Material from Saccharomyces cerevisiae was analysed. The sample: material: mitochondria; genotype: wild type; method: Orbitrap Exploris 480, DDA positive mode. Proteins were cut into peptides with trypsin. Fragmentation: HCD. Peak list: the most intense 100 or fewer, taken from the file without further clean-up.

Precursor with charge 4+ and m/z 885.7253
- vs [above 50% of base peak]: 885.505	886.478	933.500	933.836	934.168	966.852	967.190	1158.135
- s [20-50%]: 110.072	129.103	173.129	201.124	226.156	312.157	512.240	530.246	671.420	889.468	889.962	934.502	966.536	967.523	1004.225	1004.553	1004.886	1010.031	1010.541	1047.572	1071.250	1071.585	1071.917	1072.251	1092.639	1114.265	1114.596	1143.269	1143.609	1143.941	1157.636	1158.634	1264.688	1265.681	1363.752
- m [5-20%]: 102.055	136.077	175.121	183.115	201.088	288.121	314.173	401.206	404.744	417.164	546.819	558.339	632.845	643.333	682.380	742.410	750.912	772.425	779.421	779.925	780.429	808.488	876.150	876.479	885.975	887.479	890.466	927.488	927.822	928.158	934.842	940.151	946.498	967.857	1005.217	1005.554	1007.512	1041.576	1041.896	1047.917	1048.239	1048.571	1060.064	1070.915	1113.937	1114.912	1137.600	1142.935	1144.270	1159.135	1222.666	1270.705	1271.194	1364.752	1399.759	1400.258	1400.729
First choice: LSEAELVGDSPKPVVGAIGYGHVGDGNLHLNVAVR
Est. probability: 99%
Modifications: none | Calculated monoisotopic mass: 3538.8532 Da | Mass error: +5.3 ppm | Bonds covered: 20 of 34 | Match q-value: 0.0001 | Protein match: D-2-hydroxyglutarate--pyruvate transhydrogenase DLD2 (DLD2, P46681) | Protein positions: 426-460 | Species: Saccharomyces cerevisiae | Neutral mass: 3538.872 Da | Stretches of unproven order: G8-D9, S10-K12, P13-V15, G16-I18, G19-Y20, G24-D25, G26-L28, N31-V34
Peak assignments:
immonium E: 102.055
immonium H: 110.072
immonium Y: 136.077
a2: 173.129
y1: 175.121
b2-H2O: 183.115
internal EA: 201.088
b2: 201.124
internal PK: 226.156
internal SEA: 288.121
b3-H2O: 312.157
internal AEL: 314.173
b4: 401.206
y7(2+): 404.744
internal SEAE: 417.164
b5-H2O: 512.240
b5: 530.246
y10(2+): 546.819
y5: 558.339
y12(2+): 632.845
b6: 643.333
y6: 671.420
y13(2+): 682.380
b7: 742.410
y14(2+): 750.912
y15(2+): 779.421
y15(2+)+i: 779.925
y15(2+)+2i: 780.429
y7: 808.488
y26(3+): 876.150
y26(3+)+i: 876.479
y17(2+): 889.468
y17(2+)+i: 889.962
y17(2+)+2i: 890.466
y28(3+): 933.500
y28(3+)+i: 933.836
y28(3+)+2i: 934.168
y28(3+)+3i: 934.502
y29(3+): 966.536
y30(3+): 1004.225
y30(3+)+i: 1004.553
y30(3+)+2i: 1004.886
y30(3+)+3i: 1005.217
y20(2+): 1010.031
y20(2+)+i: 1010.541
y32(3+): 1070.915
y32(3+)+i: 1071.250
y32(3+)+2i: 1071.585
y32(3+)+3i: 1071.917
y10: 1092.639
y33(3+): 1113.937
y33(3+)+i: 1114.265
y33(3+)+2i: 1114.596
y34(3+): 1142.935
y34(3+)+i: 1143.269
y34(3+)+2i: 1143.609
y34(3+)+3i: 1143.941
y23(2+): 1157.636
y23(2+)+i: 1158.135
y23(2+)+2i: 1158.634
y23(2+)+3i: 1159.135
y12: 1264.688
y12+i: 1265.681
y13: 1363.752
y13+i: 1364.752
y28(2+): 1399.759
y28(2+)+i: 1400.258